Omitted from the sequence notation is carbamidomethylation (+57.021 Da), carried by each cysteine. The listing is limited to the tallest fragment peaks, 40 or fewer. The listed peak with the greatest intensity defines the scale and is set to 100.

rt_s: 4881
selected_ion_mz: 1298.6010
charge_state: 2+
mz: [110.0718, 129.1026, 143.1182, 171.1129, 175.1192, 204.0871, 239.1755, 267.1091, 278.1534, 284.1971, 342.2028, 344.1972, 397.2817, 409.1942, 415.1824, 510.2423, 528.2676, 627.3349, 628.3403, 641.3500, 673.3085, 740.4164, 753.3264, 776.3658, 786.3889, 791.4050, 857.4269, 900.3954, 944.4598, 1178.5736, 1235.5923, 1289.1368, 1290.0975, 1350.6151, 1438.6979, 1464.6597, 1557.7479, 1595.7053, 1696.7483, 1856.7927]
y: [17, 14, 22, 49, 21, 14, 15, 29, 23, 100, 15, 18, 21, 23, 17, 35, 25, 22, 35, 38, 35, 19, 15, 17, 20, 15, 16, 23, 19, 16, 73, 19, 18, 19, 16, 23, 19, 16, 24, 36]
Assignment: AVLIDEVCTMNDGPHSALYTMMK
How sure: 99%
Elemental formula: C110H178N28O36S4 | Bonds covered: 18 of 22 | Protein match: Pumilio homolog 1 (PUM1, Q14671) | Organism: Homo sapiens | Measured neutral mass: 2595.187 Da
Matched peaks: 278.1534: y2 +MK; 409.1942: y3 +M; 510.2423: y4 +T; 673.3085: y5 +Y; 786.3889: y6 +L; 857.4269: y7 +A; 944.4598: y8 +S; 1178.5736: y10 +PH; 1235.5923: y11 +G; 1350.6151: y12 +D; 1464.6597: y13 +N; 1595.7053: y14 +M; 1696.7483: y15 +T; 1856.7927: y16 +C; 171.1129: b2 +AV; 284.1971: b3 +L; 397.2817: b4 +I; 641.3500: b6 +DE; 740.4164: b7 +V; 129.1026: y1-18; 143.1182: a2; 1290.0975: parent-17^2; 342.2028: internal LID; 110.0718: H immonium

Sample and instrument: Species of origin: Homo sapiens. Conditions of this sample: material: kidney tissue; method: LC-MS/MS, Q Exactive HF. Digestion: trypsin. Fragmentation = HCD.